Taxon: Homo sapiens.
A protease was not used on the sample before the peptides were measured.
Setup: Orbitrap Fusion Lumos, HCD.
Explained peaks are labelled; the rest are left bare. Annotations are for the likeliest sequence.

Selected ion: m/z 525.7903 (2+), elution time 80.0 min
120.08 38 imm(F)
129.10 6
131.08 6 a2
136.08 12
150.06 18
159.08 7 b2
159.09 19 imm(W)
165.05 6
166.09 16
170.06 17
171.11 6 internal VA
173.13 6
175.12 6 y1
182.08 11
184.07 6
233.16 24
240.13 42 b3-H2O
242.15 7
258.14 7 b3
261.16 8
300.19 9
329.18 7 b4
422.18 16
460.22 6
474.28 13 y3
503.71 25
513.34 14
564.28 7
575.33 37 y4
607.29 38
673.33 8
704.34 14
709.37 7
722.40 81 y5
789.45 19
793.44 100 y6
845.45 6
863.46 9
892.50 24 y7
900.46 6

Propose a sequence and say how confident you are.
GTVAFTWLR
ID confidence: 0.99

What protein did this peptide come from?
Ferroportin (SLC40A1, Q9NP59), residues 356 to 364.